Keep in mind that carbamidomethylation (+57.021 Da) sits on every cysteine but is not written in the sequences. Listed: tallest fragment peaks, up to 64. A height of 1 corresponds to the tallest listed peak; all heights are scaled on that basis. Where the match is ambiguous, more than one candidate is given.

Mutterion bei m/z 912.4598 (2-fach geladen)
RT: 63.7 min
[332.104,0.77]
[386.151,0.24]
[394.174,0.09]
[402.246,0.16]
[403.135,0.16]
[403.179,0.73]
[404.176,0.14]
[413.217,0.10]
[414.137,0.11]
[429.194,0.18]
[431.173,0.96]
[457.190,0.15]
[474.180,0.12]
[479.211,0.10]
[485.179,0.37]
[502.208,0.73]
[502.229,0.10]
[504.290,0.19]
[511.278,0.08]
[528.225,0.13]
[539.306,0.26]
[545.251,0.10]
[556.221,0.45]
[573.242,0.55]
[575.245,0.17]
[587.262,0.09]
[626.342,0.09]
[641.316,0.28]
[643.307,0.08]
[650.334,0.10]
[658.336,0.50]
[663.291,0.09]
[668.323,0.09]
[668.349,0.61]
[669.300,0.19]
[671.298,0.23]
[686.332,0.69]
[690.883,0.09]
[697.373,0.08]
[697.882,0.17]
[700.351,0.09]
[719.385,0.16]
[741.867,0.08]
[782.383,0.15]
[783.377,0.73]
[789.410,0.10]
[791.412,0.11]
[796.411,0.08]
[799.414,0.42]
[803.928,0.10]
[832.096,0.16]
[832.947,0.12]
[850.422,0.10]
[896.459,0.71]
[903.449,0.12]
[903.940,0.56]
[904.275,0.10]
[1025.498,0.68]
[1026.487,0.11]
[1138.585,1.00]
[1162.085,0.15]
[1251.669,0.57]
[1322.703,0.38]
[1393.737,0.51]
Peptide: CGNVAAILELDEHLNR
Assignment confidence: 99%
Other candidates: nothing close
Share of listed intensity explained: 76% | Backbone bonds with an ion: 12 of 15 | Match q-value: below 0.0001 | Stretches of unproven order: C1-G2, L14-R16
Matched peaks:
402.246 y3
539.306 y4
668.349 y5
783.377 y6
896.459 y7
1025.498 y8
1138.585 y9
1251.669 y10
626.342 y10 2+
1322.703 y11
1393.737 y12
697.373 y12 2+
803.928 y14 2+
332.104 b3
431.173 b4
502.208 b5
573.242 b6
686.332 b7
799.414 b8
650.334 y5-H2O
414.137 b4-NH3
485.179 b5-NH3
556.221 b6-NH3
668.323 b7-H2O
669.300 b7-NH3
782.383 b8-NH3
403.179 a4
545.251 a6
658.336 a7
903.449 p-H2O 2+
903.940 p-NH3 2+

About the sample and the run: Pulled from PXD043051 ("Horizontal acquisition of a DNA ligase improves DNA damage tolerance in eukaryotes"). Species sampled: Adineta vaga. Recorded for this sample: material: whole animal soluble protein extract. Protease for the digest: trypsin. The instrument used was timsTOF Pro.